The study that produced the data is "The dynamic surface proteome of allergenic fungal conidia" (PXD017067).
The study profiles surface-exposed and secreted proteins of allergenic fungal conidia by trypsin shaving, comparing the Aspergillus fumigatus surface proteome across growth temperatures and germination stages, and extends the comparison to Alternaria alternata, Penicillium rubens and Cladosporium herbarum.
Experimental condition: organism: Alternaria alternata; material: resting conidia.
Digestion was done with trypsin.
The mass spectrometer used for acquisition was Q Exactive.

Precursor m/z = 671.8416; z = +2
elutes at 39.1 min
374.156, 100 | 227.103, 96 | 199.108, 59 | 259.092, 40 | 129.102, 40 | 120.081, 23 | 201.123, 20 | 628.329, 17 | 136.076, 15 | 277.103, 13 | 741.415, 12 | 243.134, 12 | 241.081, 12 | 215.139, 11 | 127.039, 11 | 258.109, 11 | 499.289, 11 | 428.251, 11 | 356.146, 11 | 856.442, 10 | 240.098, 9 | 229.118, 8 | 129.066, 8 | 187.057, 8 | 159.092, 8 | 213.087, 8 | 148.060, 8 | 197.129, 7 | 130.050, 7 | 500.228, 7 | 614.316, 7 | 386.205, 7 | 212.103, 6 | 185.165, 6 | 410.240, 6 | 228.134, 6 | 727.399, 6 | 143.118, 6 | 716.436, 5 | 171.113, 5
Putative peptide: DIKAGEIEIPEE
Confidence: confident, 99%
Modifications: none | Elemental formula: C58H95N13O23 | Calculated monoisotopic mass: 1341.6664 Da | Bonds covered: 8 of 11 | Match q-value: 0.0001 | Protein match: 60S ribosomal protein L12 (AA0117_g1226, A0A177DYG5) | Cleavage: one end was not made by the enzyme | Residues whose order the peaks leave open: D1-I2, K3-A4, G5-E6
Fragment assignments: 374.16 -> y3+, 259.09 -> y2-H2O+, 201.12 -> a2+, 277.10 -> y2+, 258.11 -> int. AGE, 428.25 -> b4+, 356.15 -> y3-H2O+, 856.44 -> b8+, 240.10 -> int. AGE-H2O, 229.12 -> b2+, 148.06 -> y1+, 130.05 -> y1-H2O+, 614.32 -> b6+, 386.21 -> int. KAGE, 410.24 -> b4-H2O+, 727.40 -> b7+